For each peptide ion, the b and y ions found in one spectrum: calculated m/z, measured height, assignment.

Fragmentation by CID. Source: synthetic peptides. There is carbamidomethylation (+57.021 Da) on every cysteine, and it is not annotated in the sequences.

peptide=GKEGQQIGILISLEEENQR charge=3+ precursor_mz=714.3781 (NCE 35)
804.348 = 100 y6;
862.957 = 98 b16^2;
669.393 = 92 b13^2;
675.306 = 84 y5;
612.851 = 76 b12^2;
1004.464 = 75 y8;
984.008 = 74 b18^2;
798.410 = 65 b8;
798.436 = 65 b15^2;
417.220 = 63 y3;
546.263 = 56 y4;
569.335 = 55 b11^2;
917.432 = 45 y7;
733.914 = 43 b14^2;
919.978 = 32 b17^2;
512.793 = 31 b10^2;
911.495 = 28 b9;
741.389 = 26 b7;
628.305 = 24 b6;
615.820 = 23 y10^2;
913.984 = 20 y16^2;
1024.579 = 19 b10;
559.278 = 18 y9^2;
700.873 = 17 y12^2;
672.362 = 16 y11^2;
303.178 = 16 y2;
502.736 = 14 y8^2;
821.444 = 14 y14^2;
1117.548 = 14 y9;
1137.663 = 13 b11;
500.246 = 11 b5;
978.505 = 10 y17^2;
459.220 = 9 y7^2;
885.473 = 9 y15^2;
456.251 = 6 b9^2;
372.188 = 6 b4;
757.415 = 6 y13^2;
315.166 = 5 b3;
1224.695 = 5 b12;
399.709 = 4 b8^2;
1230.632 = 4 y10;
1042.553 = 4 y18^2;
371.198 = 4 b7^2;
402.678 = 3 y6^2;
338.156 = 3 y5^2;
1337.779 = 3 b13;
273.635 = 1 y4^2;
1466.821 = 1 b14;
1513.822 = 1 y13;
209.114 = 1 y3^2;
1641.881 = 1 y14

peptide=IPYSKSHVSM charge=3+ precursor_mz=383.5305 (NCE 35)
518.250 = 100 y9^2;
469.724 = 15 y8^2;
500.267 = 9 b9^2;
374.207 = 4 b3;
456.751 = 3 b8^2;
237.090 = 3 y2;
237.112 = 3 y4^2;
150.058 = 2 y1;
211.144 = 1 b2;
775.377 = 1 y7;
407.216 = 1 b7^2;
336.159 = 1 y3;
461.239 = 1 b4;
295.171 = 1 b5^2;
473.218 = 1 y4;
560.250 = 1 y5;
338.687 = 1 b6^2;
688.345 = 1 y6;
344.676 = 1 y6^2;
938.440 = 1 y8;
589.334 = 1 b5;
388.192 = 1 y7^2

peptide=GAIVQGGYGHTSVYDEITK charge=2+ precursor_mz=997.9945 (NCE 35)
1526.712 = 100 y14;
1249.606 = 92 y11;
1055.526 = 57 y9;
877.423 = 56 y16^2;
768.377 = 55 y6;
954.478 = 46 y8;
1227.612 = 46 b13;
1505.702 = 45 b15;
1192.584 = 42 y10;
1469.691 = 36 y13;
940.464 = 36 b10;
490.287 = 35 y4;
933.965 = 34 y17^2;
763.860 = 30 y14^2;
1390.675 = 29 b14;
1747.829 = 29 b17;
1412.669 = 27 y12;
1041.511 = 25 b11;
605.314 = 21 y5;
827.889 = 20 y15^2;
1634.745 = 19 b16;
1654.771 = 18 y15;
867.446 = 17 y7;
924.942 = 13 b18^2;
746.383 = 12 b8;
1128.543 = 12 b12;
361.245 = 10 y3;
817.876 = 8 b16^2;
803.405 = 7 b9;
341.218 = 7 b4;
469.277 = 6 b5;
969.484 = 5 y18^2;
1848.876 = 5 b18;
1753.839 = 4 y16;
583.320 = 4 b7;
735.349 = 4 y13^2;
753.355 = 4 b15^2;
526.298 = 4 b6;
695.841 = 3 b14^2;
706.838 = 3 y12^2;
521.259 = 2 b11^2;
596.796 = 2 y10^2;
625.307 = 1 y11^2;
1866.923 = 1 y17;
564.775 = 1 b12^2;
528.266 = 1 y9^2

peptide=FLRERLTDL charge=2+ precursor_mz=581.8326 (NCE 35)
902.505 = 100 y7;
261.160 = 80 b2;
516.285 = 65 b8^2;
348.177 = 14 y3;
815.489 = 11 b6;
417.261 = 10 b3;
546.303 = 5 b4;
451.756 = 5 y7^2;
508.298 = 3 y8^2;
351.706 = 3 b5^2;
458.772 = 2 b7^2;
1015.589 = 2 y8;
617.362 = 2 y5;
1031.563 = 2 b8;
746.404 = 2 y6;
247.129 = 1 y2;
408.248 = 1 b6^2;
461.261 = 1 y4;
309.184 = 1 y5^2;
916.536 = 1 b7;
702.405 = 1 b5

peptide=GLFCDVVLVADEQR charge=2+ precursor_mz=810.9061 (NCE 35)
618.284 = 100 y5;
1003.528 = 64 b9;
830.437 = 55 y7;
717.353 = 53 y6;
791.376 = 45 b7;
547.247 = 42 y4;
929.505 = 36 y8;
904.460 = 35 b8;
1074.565 = 31 b10;
692.307 = 18 b6;
725.853 = 10 y12^2;
432.220 = 10 y3;
1143.600 = 9 y10;
1028.573 = 7 y9;
303.178 = 6 y2;
1189.592 = 5 b11;
782.395 = 4 y13^2;
1303.631 = 4 y11;
1446.693 = 3 b13;
593.239 = 3 b5;
1318.635 = 3 b12;
652.319 = 2 y11^2;
318.181 = 1 b3;
478.212 = 1 b4;
1450.699 = 1 y12;
514.790 = 1 y9^2;
572.304 = 1 y10^2

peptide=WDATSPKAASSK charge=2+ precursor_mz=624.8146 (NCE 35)
474.198 = 100 b4;
474.261 = 100 y10^2;
688.399 = 54 y7;
775.431 = 47 y8;
876.479 = 38 y9;
947.516 = 36 y10;
531.775 = 27 y11^2;
302.114 = 22 b2;
373.151 = 13 b3;
463.251 = 8 y5;
1102.516 = 8 b11;
1062.543 = 7 y11;
928.452 = 6 b9;
388.219 = 6 y8^2;
1015.484 = 6 b10;
321.177 = 6 y3;
392.214 = 5 y4;
438.743 = 5 y9^2;
561.230 = 5 b5;
234.145 = 4 y2;
857.415 = 3 b8;
429.211 = 3 b8^2;
344.703 = 3 y7^2;
591.346 = 2 y6;
786.378 = 2 b7;
551.762 = 1 b11^2;
508.246 = 1 b10^2;
658.283 = 1 b6;
296.177 = 1 y6^2

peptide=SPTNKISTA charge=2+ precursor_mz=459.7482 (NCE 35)
416.232 = 100 y8^2;
734.404 = 89 y7;
367.706 = 65 y7^2;
641.362 = 64 b6;
185.092 = 59 b2;
633.357 = 59 y6;
728.394 = 51 b7;
415.224 = 38 b8^2;
191.103 = 35 y2;
519.314 = 32 y5;
528.278 = 23 b5;
278.135 = 16 y3;
260.160 = 16 y5^2;
829.441 = 13 b8;
400.183 = 9 b4;
391.219 = 7 y4;
286.140 = 7 b3;
317.182 = 2 y6^2;
831.457 = 2 y8;
364.701 = 2 b7^2;
321.184 = 2 b6^2;
264.642 = 1 b5^2

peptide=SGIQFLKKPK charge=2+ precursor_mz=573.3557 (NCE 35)
902.546 = 100 b8;
760.508 = 70 y6;
372.261 = 55 y3;
244.166 = 48 y2;
500.303 = 46 b9^2;
500.355 = 46 y4;
646.356 = 45 b6;
613.440 = 35 y5;
501.329 = 34 y8^2;
533.272 = 32 b5;
888.567 = 26 y7;
444.787 = 22 y7^2;
774.451 = 19 b7;
999.599 = 18 b9;
258.145 = 17 b3;
386.203 = 10 b4;
529.840 = 10 y9^2;
451.777 = 5 b8^2;
380.758 = 1 y6^2;
1001.651 = 1 y8;
1058.672 = 1 y9

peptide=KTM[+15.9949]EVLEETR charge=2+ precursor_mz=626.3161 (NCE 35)
647.336 = 100 y5;
1123.530 = 92 y9;
746.404 = 64 y6;
875.447 = 64 y7;
276.167 = 47 y2;
1022.482 = 47 y8;
534.252 = 46 y4;
405.209 = 42 y3;
562.269 = 35 y9^2;
605.296 = 33 b5;
976.466 = 31 b8;
847.423 = 16 b7;
718.380 = 13 b6;
511.745 = 12 y8^2;
1077.513 = 9 b9;
506.228 = 8 b4;
230.150 = 8 b2;
377.185 = 3 b3;
424.215 = 3 b7^2;
539.260 = 1 b9^2;
324.172 = 1 y5^2;
438.227 = 1 y7^2;
175.119 = 1 y1;
303.152 = 1 b5^2;
373.706 = 1 y6^2